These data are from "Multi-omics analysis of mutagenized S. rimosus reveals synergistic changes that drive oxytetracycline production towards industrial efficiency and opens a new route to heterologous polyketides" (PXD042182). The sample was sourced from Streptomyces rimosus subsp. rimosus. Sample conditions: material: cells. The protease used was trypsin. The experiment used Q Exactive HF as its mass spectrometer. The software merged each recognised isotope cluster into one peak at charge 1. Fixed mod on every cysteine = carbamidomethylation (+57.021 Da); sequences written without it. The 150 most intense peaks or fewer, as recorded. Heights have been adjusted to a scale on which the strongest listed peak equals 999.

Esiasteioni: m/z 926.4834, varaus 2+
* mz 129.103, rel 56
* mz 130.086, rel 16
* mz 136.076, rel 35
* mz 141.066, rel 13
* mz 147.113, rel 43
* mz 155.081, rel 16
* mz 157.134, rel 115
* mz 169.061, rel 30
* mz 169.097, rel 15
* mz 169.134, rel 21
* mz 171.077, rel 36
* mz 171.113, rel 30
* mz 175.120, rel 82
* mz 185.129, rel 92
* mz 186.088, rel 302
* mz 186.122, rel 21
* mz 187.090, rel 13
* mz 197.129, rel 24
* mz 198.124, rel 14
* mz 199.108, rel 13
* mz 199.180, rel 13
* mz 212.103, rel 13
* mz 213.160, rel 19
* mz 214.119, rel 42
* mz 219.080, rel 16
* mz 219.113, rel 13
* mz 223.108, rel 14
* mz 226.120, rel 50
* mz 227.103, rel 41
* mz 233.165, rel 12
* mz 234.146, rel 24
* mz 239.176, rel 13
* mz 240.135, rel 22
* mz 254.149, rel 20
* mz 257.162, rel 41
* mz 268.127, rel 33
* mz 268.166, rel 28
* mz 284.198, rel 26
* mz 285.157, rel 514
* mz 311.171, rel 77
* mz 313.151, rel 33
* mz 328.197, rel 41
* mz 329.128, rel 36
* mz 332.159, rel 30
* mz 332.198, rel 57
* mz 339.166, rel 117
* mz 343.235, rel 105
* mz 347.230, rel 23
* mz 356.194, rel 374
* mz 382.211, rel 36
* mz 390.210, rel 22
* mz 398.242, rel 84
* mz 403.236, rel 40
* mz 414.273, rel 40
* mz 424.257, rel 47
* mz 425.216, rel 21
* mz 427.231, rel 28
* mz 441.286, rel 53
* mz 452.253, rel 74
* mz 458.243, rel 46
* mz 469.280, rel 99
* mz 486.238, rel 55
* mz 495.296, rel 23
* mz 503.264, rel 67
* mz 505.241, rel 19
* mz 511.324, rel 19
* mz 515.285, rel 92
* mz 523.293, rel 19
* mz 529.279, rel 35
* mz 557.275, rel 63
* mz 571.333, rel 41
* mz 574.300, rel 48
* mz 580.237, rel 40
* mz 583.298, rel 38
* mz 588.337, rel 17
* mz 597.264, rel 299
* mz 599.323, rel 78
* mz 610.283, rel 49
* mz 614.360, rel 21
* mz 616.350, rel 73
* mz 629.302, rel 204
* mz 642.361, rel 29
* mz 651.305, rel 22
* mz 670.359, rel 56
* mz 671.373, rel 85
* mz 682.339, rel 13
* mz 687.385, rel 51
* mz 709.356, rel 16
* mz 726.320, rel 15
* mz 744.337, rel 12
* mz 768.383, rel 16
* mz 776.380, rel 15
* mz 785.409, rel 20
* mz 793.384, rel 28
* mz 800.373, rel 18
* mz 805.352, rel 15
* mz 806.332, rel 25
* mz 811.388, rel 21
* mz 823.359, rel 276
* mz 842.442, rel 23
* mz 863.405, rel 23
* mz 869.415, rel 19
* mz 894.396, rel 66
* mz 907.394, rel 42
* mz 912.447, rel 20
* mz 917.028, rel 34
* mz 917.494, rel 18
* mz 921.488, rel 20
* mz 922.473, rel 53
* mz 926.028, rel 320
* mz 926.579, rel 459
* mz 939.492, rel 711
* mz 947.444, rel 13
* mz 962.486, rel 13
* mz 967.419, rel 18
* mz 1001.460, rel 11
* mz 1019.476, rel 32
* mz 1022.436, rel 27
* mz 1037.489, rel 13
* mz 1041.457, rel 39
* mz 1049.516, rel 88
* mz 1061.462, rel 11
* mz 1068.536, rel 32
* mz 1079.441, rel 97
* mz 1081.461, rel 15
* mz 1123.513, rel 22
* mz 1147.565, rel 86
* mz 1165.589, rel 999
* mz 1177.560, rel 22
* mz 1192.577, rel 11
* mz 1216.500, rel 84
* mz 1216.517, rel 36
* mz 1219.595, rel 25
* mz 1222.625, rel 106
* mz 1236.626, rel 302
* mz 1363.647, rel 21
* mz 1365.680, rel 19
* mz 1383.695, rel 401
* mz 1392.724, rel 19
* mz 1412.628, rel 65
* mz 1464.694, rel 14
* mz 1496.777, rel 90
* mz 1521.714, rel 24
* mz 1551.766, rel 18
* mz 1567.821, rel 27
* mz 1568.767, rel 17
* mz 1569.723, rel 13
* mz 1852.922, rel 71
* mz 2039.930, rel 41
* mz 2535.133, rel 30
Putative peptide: ANVAIFAPEPGNGVGDPVK, 98%
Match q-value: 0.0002
Organism: Streptomyces rimosus
Observed mass: 1850.952 Da
Stretches of unproven order: A1-N2, G11-N12, G13-V14, G15-D16, P17-V18
Identified fragments: [(1165.589, "y12"), (939.492, "y10"), (285.157, "b3"), (1383.695, "y14"), (356.194, "b4"), (1236.626, "y13"), (186.088, "b2"), (339.166, "b4-NH3"), (157.134, "internal AI-CO"), (343.235, "y3"), (469.280, "b5"), (185.129, "internal AI"), (515.285, "y5"), (1496.777, "y15"), (671.373, "y7"), (398.242, "internal NVAI"), (599.323, "b6-NH3"), (452.253, "b5-NH3"), (616.350, "b6"), (332.198, "internal AIF"), (129.103, "y1-H2O"), (670.359, "b7-NH3"), (922.473, "y10-NH3"), (441.286, "a5"), (687.385, "b7"), (147.113, "y1"), (214.119, "internal NV"), (227.103, "internal PE"), (328.197, "a4"), (257.162, "a3"), (403.236, "internal AIFA"), (583.298, "y12++"), (268.127, "b3-NH3"), (1068.536, "y11"), (171.113, "internal VA"), (169.061, "b2-NH3"), (1567.821, "y16"), (284.198, "internal VAI"), (1219.595, "y13-NH3"), (197.129, "internal PV"), (842.442, "y9"), (425.216, "internal PGNGV"), (169.134, "internal PV-CO"), (921.488, "y10-H2O"), (1365.680, "y14-H2O"), (130.086, "y1-NH3"), (155.081, "internal PG"), (169.097, "internal AP"), (199.108, "internal PE-CO"), (219.113, "internal FA"), (187.090, "b2 iso1")]